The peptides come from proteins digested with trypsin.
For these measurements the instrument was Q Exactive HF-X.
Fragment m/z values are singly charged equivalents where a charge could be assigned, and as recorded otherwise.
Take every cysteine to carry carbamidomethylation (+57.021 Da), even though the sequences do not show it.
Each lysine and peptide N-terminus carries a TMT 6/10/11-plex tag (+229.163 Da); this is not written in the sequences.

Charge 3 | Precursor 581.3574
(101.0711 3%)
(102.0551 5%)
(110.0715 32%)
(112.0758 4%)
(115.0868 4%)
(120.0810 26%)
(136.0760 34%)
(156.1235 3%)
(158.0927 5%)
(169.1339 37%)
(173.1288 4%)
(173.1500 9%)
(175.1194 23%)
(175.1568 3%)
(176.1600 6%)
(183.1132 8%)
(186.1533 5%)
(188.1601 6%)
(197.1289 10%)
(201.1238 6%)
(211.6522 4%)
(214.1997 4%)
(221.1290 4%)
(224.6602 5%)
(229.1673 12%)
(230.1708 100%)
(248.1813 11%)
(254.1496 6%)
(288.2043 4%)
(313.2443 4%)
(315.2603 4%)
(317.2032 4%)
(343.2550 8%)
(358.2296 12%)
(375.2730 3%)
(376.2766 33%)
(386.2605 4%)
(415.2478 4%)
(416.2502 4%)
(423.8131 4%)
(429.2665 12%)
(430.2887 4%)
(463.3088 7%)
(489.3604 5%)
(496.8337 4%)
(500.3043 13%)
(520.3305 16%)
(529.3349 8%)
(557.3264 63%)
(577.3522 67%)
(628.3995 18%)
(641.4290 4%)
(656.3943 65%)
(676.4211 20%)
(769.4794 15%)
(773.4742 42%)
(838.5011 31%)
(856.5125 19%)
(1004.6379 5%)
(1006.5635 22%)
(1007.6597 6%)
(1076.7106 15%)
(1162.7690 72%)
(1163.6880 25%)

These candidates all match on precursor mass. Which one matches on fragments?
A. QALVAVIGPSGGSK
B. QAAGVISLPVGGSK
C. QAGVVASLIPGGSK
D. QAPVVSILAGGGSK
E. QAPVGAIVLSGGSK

QAAGVISLPVGGSK (B).

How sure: confident, 99%
Fragment assignments:
y1 376.2766
y2 463.3088
y3 520.3305
y4 577.3522
y5 676.4211
y6 773.4742
b1 358.2296
b2 429.2665
b3 500.3043
b4 557.3264
b5 656.3943
b6 769.4794
b7 856.5125
b7-H2O 838.5011
a4 529.3349
a5 628.3995
PV-CO internal 169.1339
IS-CO internal 173.1288
IS-H2O internal 183.1132
PV internal 197.1289
IS internal 201.1238
PVG internal 254.1496
immonium Q 101.0711
intact tag 230.1708